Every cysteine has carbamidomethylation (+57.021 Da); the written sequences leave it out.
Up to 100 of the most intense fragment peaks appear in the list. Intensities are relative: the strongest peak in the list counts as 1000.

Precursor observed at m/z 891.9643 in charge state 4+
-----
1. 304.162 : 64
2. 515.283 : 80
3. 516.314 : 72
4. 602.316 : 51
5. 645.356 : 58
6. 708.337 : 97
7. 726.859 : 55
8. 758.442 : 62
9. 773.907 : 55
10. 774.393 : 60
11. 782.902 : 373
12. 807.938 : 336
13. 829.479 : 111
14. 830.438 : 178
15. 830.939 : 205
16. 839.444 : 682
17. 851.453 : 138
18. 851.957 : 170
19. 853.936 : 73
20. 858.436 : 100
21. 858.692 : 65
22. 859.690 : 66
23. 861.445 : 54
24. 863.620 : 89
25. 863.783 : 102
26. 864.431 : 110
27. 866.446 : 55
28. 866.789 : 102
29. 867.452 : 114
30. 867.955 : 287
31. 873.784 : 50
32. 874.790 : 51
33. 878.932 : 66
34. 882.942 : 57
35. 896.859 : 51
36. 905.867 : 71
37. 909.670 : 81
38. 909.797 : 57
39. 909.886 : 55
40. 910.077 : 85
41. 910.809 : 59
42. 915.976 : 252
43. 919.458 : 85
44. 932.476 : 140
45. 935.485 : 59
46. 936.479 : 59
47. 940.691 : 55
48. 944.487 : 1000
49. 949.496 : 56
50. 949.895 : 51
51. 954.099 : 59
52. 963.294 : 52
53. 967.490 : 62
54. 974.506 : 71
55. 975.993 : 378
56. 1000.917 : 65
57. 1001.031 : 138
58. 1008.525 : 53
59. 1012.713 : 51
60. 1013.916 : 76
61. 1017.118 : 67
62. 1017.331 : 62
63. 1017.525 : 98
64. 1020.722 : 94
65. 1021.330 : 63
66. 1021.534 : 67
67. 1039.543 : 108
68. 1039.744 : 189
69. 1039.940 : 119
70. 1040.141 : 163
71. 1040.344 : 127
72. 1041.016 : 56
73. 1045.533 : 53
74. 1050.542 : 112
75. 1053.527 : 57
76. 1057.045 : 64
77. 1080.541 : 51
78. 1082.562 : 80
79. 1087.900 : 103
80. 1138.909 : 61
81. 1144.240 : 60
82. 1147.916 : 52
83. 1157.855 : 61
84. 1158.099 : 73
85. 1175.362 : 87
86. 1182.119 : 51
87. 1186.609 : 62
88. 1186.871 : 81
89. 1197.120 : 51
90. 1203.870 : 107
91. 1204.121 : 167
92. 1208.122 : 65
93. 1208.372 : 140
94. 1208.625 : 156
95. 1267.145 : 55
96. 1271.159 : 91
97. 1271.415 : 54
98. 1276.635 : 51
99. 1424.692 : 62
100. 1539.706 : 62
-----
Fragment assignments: 304.162 is y2 +ER, 516.314 is y4 +VL, 645.356 is y5 +E, 758.442 is y6 +L, 829.479 is y7 +A, 807.938 is y16++, 851.453 is y17++ +S, 915.976 is y18++ +E, 944.487 is y19++ +G, 1001.031 is y20++ +L, 782.902 is b15++, 839.444 is b16++ +L, 867.955 is b17++ +G, 932.476 is b18++ +E, 975.993 is b19++ +S, 935.485 is y19-H2O++, 774.393 is b15-NH3++, 830.438 is b16-H2O++, 830.939 is b16-H2O++ M+1, 851.957 is y17++ M+1
Peptide: GTEVVNSQDHTVIALLGESPGASTSVSVALEVLER
Probability: 90%
Modified residues: none
Calculated monoisotopic mass: 3563.8319 Da
Mass error: -1.1 ppm
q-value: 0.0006
Protein match: Probable malate:quinone oxidoreductase 2 (mqo2, P65424)
Location: 415-449
Protein's organism: Staphylococcus aureus
Observed mass: 3563.828 Da
Cleavage: one end was not made by the enzyme
Order not shown by the fragments: G1-L15, P20-V28, V32-L33, E34-R35

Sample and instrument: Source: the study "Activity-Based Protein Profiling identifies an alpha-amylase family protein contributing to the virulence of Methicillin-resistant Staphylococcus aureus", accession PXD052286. Species of origin: Staphylococcus aureus. Live cells labelled with biotinylated probes (2 µM) or DMSO, lysed in RIPA, streptavidin enrichment, on-bead trypsin digestion, C18 cleanup; nanoLC C18 60 min gradient, Orbitrap Exploris 480 DDA Top20; Proteome Discoverer 2.5. The proteins had been digested by trypsin. Dissociation method: CID.